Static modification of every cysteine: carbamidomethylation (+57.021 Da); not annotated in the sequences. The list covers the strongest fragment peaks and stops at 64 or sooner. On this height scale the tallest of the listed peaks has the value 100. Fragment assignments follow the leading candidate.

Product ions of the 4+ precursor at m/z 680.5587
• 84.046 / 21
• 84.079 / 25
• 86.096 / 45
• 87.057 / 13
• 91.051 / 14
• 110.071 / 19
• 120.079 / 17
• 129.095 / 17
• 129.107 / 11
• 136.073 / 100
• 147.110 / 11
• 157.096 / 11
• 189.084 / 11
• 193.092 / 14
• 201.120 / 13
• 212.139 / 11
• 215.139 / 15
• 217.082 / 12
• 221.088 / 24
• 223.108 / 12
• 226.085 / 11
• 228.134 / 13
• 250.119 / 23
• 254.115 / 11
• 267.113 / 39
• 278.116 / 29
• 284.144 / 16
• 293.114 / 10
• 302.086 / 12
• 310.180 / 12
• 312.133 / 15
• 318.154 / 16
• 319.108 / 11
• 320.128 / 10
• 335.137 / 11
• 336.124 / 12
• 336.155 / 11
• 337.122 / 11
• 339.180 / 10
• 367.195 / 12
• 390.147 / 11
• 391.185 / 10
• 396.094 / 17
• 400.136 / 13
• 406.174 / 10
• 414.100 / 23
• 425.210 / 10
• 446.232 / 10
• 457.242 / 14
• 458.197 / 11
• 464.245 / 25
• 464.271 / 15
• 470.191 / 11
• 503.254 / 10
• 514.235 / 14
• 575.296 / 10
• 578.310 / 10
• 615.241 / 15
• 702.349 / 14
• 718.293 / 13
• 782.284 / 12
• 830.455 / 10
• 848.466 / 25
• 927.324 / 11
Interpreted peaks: y1 at 147.110; y2 at 310.180; y3 at 367.195; y4 at 464.245; y8 at 848.466; b3 at 336.124; b7 at 782.284; y1-H2O at 129.107; y8-H2O at 830.455; b7-CH4SO at 718.293; b8-H2O at 927.324; internal NGY at 335.137; internal M(ox)QN at 390.147; internal QNY at 406.174; immonium Q-NH3 at 84.046; immonium K-NH3 at 84.079; immonium L/I at 86.096; immonium N at 87.057; immonium Y at 136.073
ID: DGYM(ox)QNGYYGSLQNYTPSSLPGYK, probability 90%
PTMs: oxidation on M4
Calculated monoisotopic mass: 2718.1908 Da
Error: +5.5 ppm
Matched intensity: 38%
Backbone bonds with an ion: 7 of 23
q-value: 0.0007
From protein: Catalase (katA, P77872)
Protein positions: 369-392

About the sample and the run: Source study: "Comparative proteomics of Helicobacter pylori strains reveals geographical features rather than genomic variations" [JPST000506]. Protein cleavage by trypsin.